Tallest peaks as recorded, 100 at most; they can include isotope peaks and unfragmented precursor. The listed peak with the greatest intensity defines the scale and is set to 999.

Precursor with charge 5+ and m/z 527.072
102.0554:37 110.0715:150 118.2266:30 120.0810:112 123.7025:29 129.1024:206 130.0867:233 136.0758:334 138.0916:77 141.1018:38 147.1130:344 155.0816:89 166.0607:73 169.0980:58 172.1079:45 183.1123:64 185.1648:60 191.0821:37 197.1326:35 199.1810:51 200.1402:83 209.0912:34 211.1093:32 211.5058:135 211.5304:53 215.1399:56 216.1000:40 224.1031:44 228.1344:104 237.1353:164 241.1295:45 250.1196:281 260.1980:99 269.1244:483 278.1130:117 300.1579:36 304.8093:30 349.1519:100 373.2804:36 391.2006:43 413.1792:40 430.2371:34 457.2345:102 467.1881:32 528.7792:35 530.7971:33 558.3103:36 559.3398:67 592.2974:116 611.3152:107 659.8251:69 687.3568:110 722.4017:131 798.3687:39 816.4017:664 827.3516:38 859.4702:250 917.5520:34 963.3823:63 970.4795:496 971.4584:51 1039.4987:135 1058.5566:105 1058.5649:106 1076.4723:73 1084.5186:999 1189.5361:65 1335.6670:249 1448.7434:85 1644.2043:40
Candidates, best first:
#1 VHIHAEEPGNVLNYAQHYGELIK - firm, 99%
Modified residues: none
Formula: C119H179N33O35
Monoisotopic mass: 2630.3241 Da
Share of listed intensity explained: 77%
Cleavages seen: 17 of 22
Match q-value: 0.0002
Species: Bacillus subtilis
Precursor neutral mass: 2630.324 Da
Ions assigned: 1084.5186 b10+; 816.4017 b7+; 970.4795 b9+; 269.1244 int PGN; 147.1130 y1+; 136.0758 imm Y; 250.1196 int NY-CO; 859.4702 y7+; 1335.6670 y11+; 130.0867 y1-NH3+; 129.1024 y1-H2O+; 237.1353 b2+; 110.0715 imm H; 722.4017 y6+; 278.1130 int NY; 592.2974 b11++; 687.3568 b6+; 611.3152 y10++; 1058.5649 y9+; 228.1344 int LN; 457.2345 b8++; 349.1519 int NYA; 260.1980 y2+; 155.0816 int PG; 1448.7434 y12+; 200.1402 int LN-CO; 659.8251 y11-NH3++; 559.3398 y5+; 391.2006 int LNY; 102.0554 imm E; 373.2804 y3+; 558.3103 b5+; 300.1579 int GEL; 430.2371 y7++; 467.1881 int HAEE

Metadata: Sample organism: Bacillus subtilis subsp. subtilis str. 168. The sample: strain: 168. The protein sample was treated with trypsin for digestion. The mass spectrometer was Q Exactive.